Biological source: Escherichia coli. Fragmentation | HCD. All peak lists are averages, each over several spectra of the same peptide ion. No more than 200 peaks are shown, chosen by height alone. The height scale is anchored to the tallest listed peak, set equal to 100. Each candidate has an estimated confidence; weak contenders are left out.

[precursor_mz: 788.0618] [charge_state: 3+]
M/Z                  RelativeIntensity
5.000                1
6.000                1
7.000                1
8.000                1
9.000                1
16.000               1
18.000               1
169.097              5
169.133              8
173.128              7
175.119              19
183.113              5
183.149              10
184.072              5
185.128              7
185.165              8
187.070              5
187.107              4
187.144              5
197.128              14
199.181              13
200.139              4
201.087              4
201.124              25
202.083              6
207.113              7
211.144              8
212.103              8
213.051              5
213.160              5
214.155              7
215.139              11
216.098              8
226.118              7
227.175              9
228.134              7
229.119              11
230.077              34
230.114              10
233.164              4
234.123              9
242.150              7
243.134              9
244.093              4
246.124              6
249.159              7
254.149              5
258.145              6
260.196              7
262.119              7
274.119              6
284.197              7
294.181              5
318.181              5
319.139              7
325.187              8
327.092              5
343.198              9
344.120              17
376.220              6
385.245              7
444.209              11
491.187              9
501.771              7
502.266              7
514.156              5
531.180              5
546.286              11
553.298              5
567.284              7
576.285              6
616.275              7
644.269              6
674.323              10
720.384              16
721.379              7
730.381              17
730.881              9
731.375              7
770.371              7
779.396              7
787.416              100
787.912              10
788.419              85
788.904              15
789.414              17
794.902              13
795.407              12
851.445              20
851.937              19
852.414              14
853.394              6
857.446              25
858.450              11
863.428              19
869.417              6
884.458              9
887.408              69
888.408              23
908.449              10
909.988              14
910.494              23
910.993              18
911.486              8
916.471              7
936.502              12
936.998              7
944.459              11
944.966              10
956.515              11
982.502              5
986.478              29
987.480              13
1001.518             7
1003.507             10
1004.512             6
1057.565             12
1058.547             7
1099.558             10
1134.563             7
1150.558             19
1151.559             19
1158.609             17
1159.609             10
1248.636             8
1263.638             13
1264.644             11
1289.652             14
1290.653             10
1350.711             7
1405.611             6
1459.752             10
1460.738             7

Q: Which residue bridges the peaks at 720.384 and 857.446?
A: Taking the difference yields 137.062, in agreement with histidine (H), residue mass 137.059.

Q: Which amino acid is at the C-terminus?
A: Lysine (K).

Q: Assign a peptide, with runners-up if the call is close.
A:
- NDNFGIIEGLMTTVHATTATQK - 99%

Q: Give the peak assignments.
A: a2 202.083 | b2-NH3 213.051 | b2 230.077 | y2-NH3 258.145 | int. GII 284.197 | int. FGI 318.181 | int. NFG 319.139 | b3-NH3 327.092 | b3 344.120 | y3 376.220 | b4 491.187 | b5-NH3 531.180 | b6-NH3 644.269 | y7 720.384 | y7 iso1 721.379 | y14++ 730.381 | y14++ iso1 730.881 | y14++ iso2 731.375 | y15++ 794.902 | y15++ iso1 795.407 | y16++ 851.445 | y16++ iso1 851.937 | y8 857.446 | y8 iso1 858.450 | y18++ 936.502 | y18++ iso1 936.998 | y9 956.515 | y19-NH3++ 1001.518 | y10 1057.565 | y20-NH3++ 1058.547 | y11 1158.609 | y11 iso1 1159.609 | y12 1289.652 | y12 iso1 1290.653 | y14 1459.752 | y14 iso1 1460.738

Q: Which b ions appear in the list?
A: b2, b3 and b4.

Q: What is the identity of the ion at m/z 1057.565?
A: Peak at m/z 1057.565, assigned y10: the last 10 residues (TVHATTATQK), charge 1+.

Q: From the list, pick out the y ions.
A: y3, y7, y8, y9, y10, y11, y12, y14, y15, y16 and y18.